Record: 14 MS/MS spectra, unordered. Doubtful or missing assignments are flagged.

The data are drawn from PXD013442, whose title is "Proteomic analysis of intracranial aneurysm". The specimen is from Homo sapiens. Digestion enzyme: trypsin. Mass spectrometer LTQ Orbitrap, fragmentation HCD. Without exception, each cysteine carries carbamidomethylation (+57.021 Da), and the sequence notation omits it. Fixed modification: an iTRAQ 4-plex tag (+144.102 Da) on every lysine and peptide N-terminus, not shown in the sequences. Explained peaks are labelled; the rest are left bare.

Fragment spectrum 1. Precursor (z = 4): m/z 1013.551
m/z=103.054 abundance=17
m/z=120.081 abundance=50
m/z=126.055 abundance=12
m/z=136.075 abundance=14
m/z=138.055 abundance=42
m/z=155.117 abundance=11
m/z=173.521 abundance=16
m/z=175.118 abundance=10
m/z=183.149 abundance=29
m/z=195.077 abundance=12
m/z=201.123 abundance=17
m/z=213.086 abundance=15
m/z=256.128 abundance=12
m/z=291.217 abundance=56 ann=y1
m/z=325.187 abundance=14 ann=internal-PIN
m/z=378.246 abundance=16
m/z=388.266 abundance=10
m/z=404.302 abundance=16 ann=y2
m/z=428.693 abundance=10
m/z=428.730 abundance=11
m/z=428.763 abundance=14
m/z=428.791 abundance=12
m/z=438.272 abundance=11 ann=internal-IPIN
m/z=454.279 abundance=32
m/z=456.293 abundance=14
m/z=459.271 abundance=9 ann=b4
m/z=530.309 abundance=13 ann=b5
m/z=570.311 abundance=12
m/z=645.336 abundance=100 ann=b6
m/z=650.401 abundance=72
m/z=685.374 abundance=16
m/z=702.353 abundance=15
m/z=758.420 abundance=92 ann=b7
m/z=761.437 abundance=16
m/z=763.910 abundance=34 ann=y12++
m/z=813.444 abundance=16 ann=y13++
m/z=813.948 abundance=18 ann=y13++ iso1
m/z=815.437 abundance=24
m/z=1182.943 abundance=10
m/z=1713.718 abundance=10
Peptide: VGSAADIPINISETDLSLLTATVVPPSGREEPCLLK
Est. probability: 60%
Precursor neutral mass: 4050.175 Da

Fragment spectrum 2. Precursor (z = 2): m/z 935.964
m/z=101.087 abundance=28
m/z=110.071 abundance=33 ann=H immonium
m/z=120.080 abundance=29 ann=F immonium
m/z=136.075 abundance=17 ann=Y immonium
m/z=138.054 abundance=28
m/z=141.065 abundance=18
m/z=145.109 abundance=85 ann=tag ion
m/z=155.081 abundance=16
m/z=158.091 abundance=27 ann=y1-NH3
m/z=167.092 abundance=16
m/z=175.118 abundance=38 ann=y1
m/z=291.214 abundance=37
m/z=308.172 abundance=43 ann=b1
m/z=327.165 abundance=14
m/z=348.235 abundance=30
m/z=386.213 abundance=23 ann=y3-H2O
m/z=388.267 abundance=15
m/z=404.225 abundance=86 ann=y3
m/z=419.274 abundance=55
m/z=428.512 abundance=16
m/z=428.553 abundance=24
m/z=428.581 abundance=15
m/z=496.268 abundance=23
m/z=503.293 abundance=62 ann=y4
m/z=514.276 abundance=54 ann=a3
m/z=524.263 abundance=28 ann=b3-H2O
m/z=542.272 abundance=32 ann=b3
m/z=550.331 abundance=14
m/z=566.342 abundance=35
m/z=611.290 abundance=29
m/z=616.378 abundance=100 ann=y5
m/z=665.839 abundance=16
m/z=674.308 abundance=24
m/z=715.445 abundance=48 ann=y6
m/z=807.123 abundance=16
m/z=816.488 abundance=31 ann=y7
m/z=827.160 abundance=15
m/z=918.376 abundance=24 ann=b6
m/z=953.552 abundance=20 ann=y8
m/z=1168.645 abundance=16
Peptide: YSFCTDHTVLVQTR
Est. probability: 99%
Monoisotopic mass: 1869.9165 Da; Bond coverage: 9 of 13; Protein's organism: Homo sapiens; Precursor neutral mass: 1869.913 Da; Residues the ladder does not order: S2-F3, C4-D6, Q12-T13

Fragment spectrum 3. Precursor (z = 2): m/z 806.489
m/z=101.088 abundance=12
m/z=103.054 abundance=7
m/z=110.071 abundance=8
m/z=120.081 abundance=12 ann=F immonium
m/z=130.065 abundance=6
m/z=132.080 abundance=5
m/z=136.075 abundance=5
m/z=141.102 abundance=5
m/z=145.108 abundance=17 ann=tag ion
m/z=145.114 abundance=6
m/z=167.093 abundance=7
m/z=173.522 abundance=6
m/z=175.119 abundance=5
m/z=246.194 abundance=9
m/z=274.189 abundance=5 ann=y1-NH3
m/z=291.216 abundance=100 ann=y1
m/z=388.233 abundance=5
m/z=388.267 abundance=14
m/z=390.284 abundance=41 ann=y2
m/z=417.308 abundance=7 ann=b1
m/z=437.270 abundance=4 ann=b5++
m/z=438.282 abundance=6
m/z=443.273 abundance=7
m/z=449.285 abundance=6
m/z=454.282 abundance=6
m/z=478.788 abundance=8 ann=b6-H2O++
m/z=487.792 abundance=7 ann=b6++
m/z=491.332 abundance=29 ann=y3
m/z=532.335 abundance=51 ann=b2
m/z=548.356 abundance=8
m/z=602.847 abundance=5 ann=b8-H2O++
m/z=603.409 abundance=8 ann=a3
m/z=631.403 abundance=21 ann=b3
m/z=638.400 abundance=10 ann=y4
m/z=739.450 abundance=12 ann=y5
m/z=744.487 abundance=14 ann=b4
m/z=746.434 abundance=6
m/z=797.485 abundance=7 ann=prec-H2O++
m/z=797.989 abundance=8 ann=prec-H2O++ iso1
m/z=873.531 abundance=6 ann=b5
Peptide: KDVLETFTVK
Est. probability: 99%
Monoisotopic mass: 1610.9609 Da; Bond coverage: 9 of 9; Protein's organism: Homo sapiens; Precursor neutral mass: 1610.963 Da; Residues the ladder does not order: none

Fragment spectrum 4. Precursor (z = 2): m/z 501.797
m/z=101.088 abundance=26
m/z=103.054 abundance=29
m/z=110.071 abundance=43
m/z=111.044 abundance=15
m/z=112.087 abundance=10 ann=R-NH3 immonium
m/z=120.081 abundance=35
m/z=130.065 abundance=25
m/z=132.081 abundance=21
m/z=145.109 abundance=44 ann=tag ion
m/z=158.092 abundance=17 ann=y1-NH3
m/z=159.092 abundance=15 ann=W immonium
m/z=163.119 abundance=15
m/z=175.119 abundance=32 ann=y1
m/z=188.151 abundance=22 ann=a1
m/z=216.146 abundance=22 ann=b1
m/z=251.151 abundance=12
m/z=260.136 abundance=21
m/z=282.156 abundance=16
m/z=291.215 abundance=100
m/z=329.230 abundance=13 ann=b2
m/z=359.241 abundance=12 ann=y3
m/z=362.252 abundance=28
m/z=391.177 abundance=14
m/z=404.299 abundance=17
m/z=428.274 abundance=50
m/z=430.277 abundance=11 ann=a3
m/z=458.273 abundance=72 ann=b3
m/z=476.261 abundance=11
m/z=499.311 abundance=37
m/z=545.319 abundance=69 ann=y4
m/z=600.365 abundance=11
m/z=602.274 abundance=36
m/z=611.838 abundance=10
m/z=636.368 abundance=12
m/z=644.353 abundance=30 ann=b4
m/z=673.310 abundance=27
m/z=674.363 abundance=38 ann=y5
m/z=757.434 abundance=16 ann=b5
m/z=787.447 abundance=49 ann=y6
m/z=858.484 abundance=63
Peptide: ALEWLAR
Est. probability: 99%
Monoisotopic mass: 1001.5780 Da; Bond coverage: 6 of 6; Precursor neutral mass: 1001.579 Da; Residues the ladder does not order: none

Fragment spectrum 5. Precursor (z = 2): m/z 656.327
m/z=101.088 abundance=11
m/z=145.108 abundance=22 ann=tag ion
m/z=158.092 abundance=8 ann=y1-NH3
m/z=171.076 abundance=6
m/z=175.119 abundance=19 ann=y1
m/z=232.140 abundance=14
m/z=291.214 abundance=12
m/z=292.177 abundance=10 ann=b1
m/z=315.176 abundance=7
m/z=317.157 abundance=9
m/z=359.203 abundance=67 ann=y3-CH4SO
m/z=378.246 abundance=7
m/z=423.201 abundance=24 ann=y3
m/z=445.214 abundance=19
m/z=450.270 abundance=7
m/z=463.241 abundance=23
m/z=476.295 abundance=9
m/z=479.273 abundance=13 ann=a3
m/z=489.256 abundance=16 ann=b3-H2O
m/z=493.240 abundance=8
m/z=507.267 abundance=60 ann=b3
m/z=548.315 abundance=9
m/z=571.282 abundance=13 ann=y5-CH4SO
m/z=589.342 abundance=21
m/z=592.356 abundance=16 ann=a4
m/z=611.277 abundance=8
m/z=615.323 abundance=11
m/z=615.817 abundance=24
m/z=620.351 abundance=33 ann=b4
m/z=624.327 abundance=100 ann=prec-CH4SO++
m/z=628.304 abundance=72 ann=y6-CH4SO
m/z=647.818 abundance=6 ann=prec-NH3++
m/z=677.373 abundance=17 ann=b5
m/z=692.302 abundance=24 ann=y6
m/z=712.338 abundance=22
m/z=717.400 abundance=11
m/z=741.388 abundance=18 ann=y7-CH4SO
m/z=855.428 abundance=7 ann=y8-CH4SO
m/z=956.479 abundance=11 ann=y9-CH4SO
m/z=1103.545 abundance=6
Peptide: FTNIGPDTM[+15.9949]R
Est. probability: 99%
Monoisotopic mass: 1310.6411 Da; Bond coverage: 6 of 9; Protein's organism: Homo sapiens; Precursor neutral mass: 1310.639 Da; Residues the ladder does not order: T2-N3, P6-D7, T8-M9

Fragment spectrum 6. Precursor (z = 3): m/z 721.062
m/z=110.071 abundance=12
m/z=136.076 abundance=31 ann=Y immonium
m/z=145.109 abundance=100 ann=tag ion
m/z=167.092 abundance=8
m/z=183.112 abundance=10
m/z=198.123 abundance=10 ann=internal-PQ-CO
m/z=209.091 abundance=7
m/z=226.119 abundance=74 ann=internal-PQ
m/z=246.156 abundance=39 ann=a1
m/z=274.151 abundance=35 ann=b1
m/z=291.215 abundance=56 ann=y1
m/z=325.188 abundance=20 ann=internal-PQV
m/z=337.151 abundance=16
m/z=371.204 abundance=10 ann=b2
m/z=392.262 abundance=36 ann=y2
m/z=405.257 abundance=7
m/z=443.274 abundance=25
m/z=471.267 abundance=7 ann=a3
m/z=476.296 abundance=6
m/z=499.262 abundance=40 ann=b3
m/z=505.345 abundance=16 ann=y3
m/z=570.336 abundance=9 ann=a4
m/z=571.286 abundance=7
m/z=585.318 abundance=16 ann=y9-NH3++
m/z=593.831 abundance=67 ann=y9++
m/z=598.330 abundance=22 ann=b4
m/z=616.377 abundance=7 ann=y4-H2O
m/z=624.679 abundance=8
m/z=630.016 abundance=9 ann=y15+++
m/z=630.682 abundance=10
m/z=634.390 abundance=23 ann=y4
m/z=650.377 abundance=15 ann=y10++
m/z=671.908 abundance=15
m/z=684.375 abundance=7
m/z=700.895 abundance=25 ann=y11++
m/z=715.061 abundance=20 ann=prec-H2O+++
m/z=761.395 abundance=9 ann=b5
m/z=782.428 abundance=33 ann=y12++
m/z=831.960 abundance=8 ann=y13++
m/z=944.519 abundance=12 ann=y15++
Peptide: EPQVYTLPPSRDELTK
Est. probability: 99%
Monoisotopic mass: 2160.1670 Da; Bond coverage: 11 of 15; Precursor neutral mass: 2160.164 Da; Residues the ladder does not order: P8-D12

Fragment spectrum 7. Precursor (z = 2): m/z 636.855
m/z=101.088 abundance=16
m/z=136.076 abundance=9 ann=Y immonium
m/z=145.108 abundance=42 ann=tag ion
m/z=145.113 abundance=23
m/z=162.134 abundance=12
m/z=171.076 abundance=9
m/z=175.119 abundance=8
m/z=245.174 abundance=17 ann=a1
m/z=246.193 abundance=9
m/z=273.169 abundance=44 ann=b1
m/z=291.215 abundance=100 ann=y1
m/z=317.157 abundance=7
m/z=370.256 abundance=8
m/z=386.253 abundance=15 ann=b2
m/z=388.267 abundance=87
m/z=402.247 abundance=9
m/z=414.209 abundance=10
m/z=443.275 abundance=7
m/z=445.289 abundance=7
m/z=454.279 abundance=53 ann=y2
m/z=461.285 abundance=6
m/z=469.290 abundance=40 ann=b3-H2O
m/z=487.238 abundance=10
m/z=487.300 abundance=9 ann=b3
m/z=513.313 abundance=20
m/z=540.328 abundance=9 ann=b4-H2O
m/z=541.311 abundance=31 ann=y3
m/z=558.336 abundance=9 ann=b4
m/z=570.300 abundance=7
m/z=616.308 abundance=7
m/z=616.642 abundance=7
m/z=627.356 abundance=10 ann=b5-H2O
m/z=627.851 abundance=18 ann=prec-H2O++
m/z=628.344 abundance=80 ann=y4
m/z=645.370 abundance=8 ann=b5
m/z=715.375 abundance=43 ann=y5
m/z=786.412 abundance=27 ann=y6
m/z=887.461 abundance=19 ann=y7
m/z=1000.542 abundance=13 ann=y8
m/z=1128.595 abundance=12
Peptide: QITASSSYK
Est. probability: 99%
Monoisotopic mass: 1271.6965 Da; Bond coverage: 8 of 8; Protein's organism: Homo sapiens; Precursor neutral mass: 1271.695 Da; Residues the ladder does not order: none

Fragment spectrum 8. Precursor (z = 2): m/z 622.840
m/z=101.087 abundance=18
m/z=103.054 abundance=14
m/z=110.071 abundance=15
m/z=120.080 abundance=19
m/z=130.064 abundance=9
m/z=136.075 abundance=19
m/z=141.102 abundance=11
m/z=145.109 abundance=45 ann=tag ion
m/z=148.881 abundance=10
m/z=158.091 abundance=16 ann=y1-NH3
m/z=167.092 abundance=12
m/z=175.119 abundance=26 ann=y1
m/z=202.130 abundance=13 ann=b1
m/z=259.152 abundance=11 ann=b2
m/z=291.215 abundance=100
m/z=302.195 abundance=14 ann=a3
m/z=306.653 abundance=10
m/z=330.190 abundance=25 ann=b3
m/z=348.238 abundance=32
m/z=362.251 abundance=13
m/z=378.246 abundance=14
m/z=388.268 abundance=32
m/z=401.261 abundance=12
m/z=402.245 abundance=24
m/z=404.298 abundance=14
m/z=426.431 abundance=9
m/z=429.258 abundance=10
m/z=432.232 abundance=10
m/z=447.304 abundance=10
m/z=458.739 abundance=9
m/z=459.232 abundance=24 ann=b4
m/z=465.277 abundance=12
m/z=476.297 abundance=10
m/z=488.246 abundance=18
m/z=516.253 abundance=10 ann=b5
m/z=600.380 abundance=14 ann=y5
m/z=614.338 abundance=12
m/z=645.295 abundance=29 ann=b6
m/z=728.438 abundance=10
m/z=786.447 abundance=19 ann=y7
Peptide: GGAEGELQALR
Est. probability: 99%
Monoisotopic mass: 1243.6642 Da; Bond coverage: 7 of 10; Protein's organism: Homo sapiens; Precursor neutral mass: 1243.665 Da; Residues the ladder does not order: L7-L10

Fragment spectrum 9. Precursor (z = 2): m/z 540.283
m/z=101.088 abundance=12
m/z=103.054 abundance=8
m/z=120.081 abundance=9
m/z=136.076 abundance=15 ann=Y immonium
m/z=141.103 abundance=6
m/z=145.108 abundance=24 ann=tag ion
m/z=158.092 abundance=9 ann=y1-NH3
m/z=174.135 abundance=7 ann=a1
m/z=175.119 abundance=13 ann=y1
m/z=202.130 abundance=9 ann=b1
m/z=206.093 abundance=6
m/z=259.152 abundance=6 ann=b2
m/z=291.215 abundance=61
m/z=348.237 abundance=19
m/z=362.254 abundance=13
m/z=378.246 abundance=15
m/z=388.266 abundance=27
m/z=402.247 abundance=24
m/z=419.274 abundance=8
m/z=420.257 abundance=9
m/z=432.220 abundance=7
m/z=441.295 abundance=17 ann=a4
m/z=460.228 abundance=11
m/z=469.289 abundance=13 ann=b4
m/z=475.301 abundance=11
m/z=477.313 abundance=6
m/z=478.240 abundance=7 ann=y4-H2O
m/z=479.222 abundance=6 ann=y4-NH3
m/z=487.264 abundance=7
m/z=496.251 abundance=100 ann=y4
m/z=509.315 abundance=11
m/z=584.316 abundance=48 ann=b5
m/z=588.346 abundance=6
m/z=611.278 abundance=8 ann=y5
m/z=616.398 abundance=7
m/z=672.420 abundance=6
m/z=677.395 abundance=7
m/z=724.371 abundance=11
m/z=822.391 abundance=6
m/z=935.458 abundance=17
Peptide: GGPLDGTYR
Est. probability: 99%
Monoisotopic mass: 1078.5529 Da; Bond coverage: 5 of 8; Protein's organism: Homo sapiens; Precursor neutral mass: 1078.551 Da; Residues the ladder does not order: P3-L4, G6-Y8

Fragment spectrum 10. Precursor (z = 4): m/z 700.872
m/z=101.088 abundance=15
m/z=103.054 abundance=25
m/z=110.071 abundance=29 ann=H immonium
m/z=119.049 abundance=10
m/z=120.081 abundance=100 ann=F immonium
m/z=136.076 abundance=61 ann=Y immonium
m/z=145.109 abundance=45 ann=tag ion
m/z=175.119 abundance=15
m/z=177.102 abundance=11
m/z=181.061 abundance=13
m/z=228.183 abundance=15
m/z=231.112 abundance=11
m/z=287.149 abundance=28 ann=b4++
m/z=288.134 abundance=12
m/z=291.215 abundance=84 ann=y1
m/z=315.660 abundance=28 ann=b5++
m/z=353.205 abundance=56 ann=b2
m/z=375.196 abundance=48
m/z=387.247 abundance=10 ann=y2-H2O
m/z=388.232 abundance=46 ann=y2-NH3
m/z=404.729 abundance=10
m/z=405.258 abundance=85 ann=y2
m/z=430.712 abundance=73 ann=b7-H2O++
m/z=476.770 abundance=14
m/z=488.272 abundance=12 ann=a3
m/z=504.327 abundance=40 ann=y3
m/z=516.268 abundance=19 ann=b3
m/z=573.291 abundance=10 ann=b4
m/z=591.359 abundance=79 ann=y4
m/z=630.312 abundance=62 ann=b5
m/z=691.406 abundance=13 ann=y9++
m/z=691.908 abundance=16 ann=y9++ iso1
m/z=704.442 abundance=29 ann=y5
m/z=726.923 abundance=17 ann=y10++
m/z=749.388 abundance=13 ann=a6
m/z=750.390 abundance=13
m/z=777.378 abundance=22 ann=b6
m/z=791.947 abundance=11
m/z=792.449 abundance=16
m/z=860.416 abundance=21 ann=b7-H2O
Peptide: AHYGGFTVQNEANKYQISVNK
Est. probability: 99%
Monoisotopic mass: 2799.4669 Da; Bond coverage: 12 of 20; Protein's organism: Homo sapiens; Precursor neutral mass: 2799.459 Da; Residues the ladder does not order: A1-H2, T7-E11, N13-Q16

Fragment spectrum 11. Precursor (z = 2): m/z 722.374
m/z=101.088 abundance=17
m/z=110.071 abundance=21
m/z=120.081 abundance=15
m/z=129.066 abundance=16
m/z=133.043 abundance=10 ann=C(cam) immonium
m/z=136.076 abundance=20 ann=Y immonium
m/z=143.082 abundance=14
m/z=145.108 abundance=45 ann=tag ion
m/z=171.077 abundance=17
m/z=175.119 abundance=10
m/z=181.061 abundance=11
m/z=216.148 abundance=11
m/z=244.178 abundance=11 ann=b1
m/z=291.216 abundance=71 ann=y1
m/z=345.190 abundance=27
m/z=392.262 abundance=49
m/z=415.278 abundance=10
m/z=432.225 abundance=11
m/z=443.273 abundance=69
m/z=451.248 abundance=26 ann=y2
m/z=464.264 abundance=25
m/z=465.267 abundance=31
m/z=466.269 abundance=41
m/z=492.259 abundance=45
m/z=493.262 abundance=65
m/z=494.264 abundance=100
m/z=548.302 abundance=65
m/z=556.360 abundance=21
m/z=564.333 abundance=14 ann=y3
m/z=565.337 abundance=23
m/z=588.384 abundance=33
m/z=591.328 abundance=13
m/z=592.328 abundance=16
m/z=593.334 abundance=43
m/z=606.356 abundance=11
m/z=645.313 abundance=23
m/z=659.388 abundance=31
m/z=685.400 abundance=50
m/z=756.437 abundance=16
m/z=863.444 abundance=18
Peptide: VDATADYICK
Est. probability: 70%
Precursor neutral mass: 1442.733 Da

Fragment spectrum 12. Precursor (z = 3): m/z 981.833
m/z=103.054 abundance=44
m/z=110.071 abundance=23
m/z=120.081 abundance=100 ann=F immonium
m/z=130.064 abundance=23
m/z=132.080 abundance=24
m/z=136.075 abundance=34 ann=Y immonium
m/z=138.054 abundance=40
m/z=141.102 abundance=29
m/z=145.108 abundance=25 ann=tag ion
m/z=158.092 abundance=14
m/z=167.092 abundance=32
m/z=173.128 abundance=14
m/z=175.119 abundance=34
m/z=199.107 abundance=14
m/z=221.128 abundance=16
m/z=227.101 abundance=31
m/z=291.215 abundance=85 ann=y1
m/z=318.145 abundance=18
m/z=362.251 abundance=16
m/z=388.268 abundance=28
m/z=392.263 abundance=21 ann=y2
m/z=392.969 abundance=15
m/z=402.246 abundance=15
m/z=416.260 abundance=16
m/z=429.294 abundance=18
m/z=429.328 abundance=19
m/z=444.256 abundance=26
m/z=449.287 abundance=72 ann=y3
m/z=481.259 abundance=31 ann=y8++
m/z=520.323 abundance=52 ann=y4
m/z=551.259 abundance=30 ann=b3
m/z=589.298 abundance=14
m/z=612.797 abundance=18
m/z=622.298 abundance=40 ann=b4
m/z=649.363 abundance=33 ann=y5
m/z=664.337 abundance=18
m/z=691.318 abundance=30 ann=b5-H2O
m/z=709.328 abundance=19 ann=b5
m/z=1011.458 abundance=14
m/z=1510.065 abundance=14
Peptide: NYEASVDSLTFSVVTGPAPSQEAGTK
Est. probability: 90%
Monoisotopic mass: 2942.4753 Da; Bond coverage: 9 of 25; Protein's organism: Homo sapiens; Precursor neutral mass: 2942.477 Da; Residues the ladder does not order: N1-E3, V6-A18, P19-Q21

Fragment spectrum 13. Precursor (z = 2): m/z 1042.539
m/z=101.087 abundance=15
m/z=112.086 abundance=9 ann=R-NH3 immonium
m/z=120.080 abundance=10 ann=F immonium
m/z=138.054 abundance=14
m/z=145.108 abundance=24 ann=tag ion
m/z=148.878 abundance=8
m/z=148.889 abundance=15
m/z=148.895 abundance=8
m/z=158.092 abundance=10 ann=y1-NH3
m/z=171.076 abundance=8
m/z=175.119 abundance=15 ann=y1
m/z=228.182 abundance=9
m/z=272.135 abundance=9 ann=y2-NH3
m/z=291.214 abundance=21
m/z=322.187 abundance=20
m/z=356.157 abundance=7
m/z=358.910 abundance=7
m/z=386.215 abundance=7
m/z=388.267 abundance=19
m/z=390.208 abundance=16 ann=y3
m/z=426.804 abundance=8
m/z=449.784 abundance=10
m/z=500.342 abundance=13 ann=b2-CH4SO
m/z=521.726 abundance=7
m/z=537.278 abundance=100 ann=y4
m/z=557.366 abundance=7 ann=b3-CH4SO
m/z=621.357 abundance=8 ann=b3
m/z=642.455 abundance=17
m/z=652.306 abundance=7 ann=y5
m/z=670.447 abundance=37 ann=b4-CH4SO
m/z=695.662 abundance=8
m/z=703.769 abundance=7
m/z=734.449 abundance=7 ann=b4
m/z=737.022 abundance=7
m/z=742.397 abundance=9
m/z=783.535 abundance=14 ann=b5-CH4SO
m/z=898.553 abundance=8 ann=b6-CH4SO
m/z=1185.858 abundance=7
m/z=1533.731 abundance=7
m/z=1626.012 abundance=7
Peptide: M[+15.9949]KGLIDEVNQDFTNR
Est. probability: 90%
Monoisotopic mass: 2083.0612 Da; Bond coverage: 6 of 14; Protein's organism: Homo sapiens; Precursor neutral mass: 2083.063 Da; Residues the ladder does not order: M1-G3, I5-Q10, T13-N14

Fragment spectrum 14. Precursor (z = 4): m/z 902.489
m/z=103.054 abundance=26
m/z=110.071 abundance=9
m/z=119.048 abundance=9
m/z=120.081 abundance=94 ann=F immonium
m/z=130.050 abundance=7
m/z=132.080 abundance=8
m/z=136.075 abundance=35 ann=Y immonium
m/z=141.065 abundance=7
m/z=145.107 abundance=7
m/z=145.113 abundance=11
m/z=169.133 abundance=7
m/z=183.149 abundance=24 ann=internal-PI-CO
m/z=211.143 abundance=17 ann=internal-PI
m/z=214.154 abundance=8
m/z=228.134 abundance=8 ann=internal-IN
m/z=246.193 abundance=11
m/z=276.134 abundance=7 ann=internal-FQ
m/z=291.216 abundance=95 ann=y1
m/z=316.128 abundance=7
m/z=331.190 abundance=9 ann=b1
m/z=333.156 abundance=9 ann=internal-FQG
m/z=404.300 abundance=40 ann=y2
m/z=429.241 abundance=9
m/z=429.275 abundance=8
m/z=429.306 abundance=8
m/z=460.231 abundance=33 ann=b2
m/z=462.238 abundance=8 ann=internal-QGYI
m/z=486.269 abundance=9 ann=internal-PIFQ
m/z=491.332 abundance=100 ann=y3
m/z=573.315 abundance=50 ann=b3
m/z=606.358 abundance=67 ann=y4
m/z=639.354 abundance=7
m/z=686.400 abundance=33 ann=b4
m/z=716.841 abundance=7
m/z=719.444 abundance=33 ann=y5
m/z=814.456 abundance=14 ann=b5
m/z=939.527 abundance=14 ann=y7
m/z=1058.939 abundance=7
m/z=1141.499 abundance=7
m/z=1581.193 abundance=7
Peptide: WELLQQM[+15.9949]NVGTRPINLEPIFQGYIDSLK
Est. probability: 90%
Monoisotopic mass: 3605.9160 Da; Bond coverage: 11 of 27; Protein's organism: Homo sapiens; Precursor neutral mass: 3605.927 Da; Residues the ladder does not order: Q6-Q21, G22-Y23